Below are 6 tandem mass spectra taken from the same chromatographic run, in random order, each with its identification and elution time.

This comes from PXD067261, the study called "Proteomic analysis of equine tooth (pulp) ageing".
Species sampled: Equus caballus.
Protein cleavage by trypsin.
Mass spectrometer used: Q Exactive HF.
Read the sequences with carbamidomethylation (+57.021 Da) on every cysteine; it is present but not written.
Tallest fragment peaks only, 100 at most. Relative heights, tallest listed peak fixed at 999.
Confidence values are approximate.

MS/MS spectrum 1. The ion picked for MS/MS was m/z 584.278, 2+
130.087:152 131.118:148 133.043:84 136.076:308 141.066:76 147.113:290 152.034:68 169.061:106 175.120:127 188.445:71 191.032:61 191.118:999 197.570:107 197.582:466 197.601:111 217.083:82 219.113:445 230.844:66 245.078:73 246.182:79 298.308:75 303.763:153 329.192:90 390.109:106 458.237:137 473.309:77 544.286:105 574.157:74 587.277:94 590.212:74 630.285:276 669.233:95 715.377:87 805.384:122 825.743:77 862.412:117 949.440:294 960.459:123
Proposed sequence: FASGGCDNLVK, probability 99%
Marked peaks:
130.087  y1-NH3
133.043  C(cam) immonium
147.113  y1
191.118  a2
219.113  b2
246.182  y2
390.109  int. CDN
473.309  y4
805.384  y7
862.412  y8
949.440  y9
RT (min): 31.2

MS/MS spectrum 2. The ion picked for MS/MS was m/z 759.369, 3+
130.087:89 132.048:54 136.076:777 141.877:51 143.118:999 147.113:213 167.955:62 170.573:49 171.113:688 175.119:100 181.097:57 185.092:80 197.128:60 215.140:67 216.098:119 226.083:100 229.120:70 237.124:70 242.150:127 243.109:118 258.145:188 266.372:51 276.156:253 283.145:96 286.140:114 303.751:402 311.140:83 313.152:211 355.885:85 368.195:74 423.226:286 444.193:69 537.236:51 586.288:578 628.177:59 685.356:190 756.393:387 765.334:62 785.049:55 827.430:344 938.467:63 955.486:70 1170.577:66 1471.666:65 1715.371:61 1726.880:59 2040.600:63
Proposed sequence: GLDPTNMTYLTNQAAVYFEK, probability 99%
Marked peaks:
130.087  y1-NH3
136.076  Y immonium
143.118  a2
147.113  y1
171.113  b2
197.128  int. LT-H2O
215.140  int. LT
216.098  int. TN
229.120  int. LD
242.150  int. AAV
243.109  int. NQ
258.145  a3
276.156  y2
283.145  int. YF-CO
286.140  b3
311.140  int. YF
313.152  int. PTN
423.226  y3
444.193  int. PTNM
586.288  y4
685.356  y5
756.393  y6
827.430  y7
938.467  y8-NH3
955.486  y8
1170.577  y10
RT (min): 71.9

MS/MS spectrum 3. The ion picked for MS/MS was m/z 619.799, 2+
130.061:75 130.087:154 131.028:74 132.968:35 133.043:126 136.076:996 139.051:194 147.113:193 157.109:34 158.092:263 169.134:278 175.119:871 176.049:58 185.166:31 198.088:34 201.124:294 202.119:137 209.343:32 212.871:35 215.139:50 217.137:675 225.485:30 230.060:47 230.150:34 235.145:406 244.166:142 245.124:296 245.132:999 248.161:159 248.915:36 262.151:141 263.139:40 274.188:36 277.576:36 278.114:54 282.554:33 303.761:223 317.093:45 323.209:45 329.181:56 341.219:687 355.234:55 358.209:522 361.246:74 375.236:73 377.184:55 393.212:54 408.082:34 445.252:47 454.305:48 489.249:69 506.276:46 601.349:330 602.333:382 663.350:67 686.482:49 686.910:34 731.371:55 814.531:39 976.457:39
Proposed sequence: VYNMEFNPPK, probability 99%
Marked peaks:
130.087  y1-NH3
136.076  Y immonium
147.113  y1
235.145  a2
244.166  y2
245.132  b2-H2O
263.139  b2
278.114  int. YN
323.209  y3-H2O
341.219  y3
377.184  b3
602.333  y5
731.371  y6
976.457  y8
RT (min): 43.1

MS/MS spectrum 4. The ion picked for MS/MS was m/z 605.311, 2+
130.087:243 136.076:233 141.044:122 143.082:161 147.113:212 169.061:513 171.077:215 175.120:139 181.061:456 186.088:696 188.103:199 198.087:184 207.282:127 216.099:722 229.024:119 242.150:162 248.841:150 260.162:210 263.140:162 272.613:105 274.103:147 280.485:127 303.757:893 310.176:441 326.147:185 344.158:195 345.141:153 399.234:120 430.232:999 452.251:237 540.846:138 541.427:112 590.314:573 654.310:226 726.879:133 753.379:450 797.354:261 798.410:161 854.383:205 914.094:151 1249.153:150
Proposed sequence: NTQIVSDAAYK, probability 99%
Marked peaks:
130.087  y1-NH3
136.076  Y immonium
147.113  y1
188.103  a2
198.087  b2-H2O
216.099  b2
274.103  int. SDA
310.176  y2
326.147  b3-H2O
344.158  b3
345.141  int. SDAA
452.251  y4
654.310  y6
753.379  y7
RT (min): 30.5

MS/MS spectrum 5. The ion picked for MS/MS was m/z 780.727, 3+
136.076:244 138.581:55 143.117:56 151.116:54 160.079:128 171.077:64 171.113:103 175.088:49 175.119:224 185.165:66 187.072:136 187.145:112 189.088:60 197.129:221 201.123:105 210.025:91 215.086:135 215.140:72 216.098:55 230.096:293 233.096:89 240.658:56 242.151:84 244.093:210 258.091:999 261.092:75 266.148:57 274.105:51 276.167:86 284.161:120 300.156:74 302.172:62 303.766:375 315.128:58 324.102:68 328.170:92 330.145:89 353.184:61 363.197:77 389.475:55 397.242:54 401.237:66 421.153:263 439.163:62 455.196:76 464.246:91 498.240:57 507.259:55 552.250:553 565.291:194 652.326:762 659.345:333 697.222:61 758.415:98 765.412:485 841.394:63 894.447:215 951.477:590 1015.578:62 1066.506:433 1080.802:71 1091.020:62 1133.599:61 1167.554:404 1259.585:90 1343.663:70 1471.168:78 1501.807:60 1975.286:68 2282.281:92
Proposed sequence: MTISTLVLGEGATDGEISTTSTR, probability 99%
Marked peaks:
175.119  y1
215.086  b2-H2O
233.096  b2
244.093  int. GEG
274.105  int. TDG
276.167  y2
284.161  int. TIS-H2O
300.156  int. LGE
302.172  int. TIS
315.128  int. GEGA
328.170  b3-H2O
363.197  y3
401.237  int. STLV
464.246  y4
565.291  y5
652.326  y6
765.412  y7
894.447  y8
951.477  y9
1066.506  y10
1167.554  y11
RT (min): 64.0

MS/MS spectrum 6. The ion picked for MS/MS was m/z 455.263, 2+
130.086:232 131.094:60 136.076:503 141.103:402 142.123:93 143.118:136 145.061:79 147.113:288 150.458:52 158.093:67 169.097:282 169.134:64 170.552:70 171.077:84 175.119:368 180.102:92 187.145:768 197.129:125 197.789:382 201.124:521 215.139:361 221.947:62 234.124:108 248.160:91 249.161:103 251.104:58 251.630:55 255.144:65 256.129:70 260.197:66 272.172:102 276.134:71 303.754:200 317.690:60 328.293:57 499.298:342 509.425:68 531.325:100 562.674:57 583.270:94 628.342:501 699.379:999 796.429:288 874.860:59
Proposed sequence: IPAENLPR, probability 99%
Marked peaks:
158.093  y1-NH3
175.119  y1
255.144  y2-NH3
272.172  y2
499.298  y4
628.342  y5
699.379  y6
796.429  y7
RT (min): 31.0